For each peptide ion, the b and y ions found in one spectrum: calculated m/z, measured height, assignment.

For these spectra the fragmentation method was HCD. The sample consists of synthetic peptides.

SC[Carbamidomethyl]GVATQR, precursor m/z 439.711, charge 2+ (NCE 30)
-----
175.119|7 <y1>
248.070|22 <b2>
287.669|1 <y5++>
303.178|3 <y2>
305.091|14 <b3>
396.195|5 <y7++>
404.160|1 <b4>
404.225|10 <y3>
475.262|43 <y4>
574.331|13 <y5>
631.352|100 <y6>
791.383|1 <y7>
-----

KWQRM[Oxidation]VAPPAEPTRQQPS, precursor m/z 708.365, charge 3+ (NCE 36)
-----
106.050|3 <y1>
203.103|57 <y2>
300.174|2 <b4++>
315.182|2 <b2>
331.161|1 <y3>
373.692|10 <b5++>
407.214|16 <y7++>
423.226|13 <b6++>
458.745|38 <b7++>
507.271|30 <b8++>
555.781|21 <y10++>
555.797|21 <b9++>
591.316|7 <b10++>
599.341|6 <b4>
604.307|86 <y11++>
615.321|4 <y5>
655.837|7 <b11++>
689.360|4 <y13++>
716.369|8 <y6>
746.377|3 <b5>
813.421|100 <y7>
845.445|6 <b6>
896.967|2 <b15++>
904.957|2 <y16++>
916.482|45 <b7>
942.464|18 <y8>
960.997|6 <b16++>
997.997|4 <y17++>
1013.501|23 <y9>
1110.554|58 <y10>
1207.607|32 <y11>
-----

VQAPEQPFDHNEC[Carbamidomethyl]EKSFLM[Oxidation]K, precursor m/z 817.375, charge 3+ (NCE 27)
-----
147.113|1 <y1>
228.134|100 <b2>
294.148|5 <y2>
299.171|49 <b3>
407.232|2 <y3>
525.267|1 <b5>
529.754|1 <y8++>
554.301|2 <y4>
641.333|4 <y5>
653.325|3 <b6>
719.826|4 <y11++>
769.428|2 <y6>
777.340|1 <y12++>
850.874|1 <y13++>
899.400|31 <y14++>
963.430|4 <y15++>
1027.951|5 <y16++>
1058.501|2 <y8>
1076.477|77 <y17++>
1111.996|55 <y18++>
1301.586|2 <y10>
1438.645|3 <y11>
1797.793|1 <y14>
-----

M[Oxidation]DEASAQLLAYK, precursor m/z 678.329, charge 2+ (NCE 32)
-----
147.113|27 <y1>
263.070|100 <b2>
310.176|45 <y2>
381.213|56 <y3>
392.112|81 <b3>
463.149|16 <b4>
494.297|37 <y4>
550.181|4 <b5>
607.381|25 <y5>
621.218|3 <b6>
735.440|22 <y6>
749.277|6 <b7>
806.477|38 <y7>
862.361|6 <b8>
893.509|83 <y8>
964.546|76 <y9>
975.445|1 <b9>
1046.482|1 <b10>
1093.589|30 <y10>
1208.616|19 <y11>
-----

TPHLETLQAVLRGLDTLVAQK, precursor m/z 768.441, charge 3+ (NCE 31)
-----
147.113|32 <y1>
199.108|7 <b2>
275.171|11 <y2>
336.167|18 <b3>
346.208|36 <y3>
445.277|6 <y4>
449.251|7 <b4>
659.409|12 <y6>
692.420|4 <y13++>
756.449|5 <y14++>
774.436|36 <y7>
812.991|6 <y15++>
822.957|12 <b15++>
863.515|27 <y16++>
873.481|16 <b16++>
928.036|100 <y17++>
930.023|10 <b17++>
979.557|14 <b18++>
984.578|92 <y18++>
1053.108|33 <y19++>
-----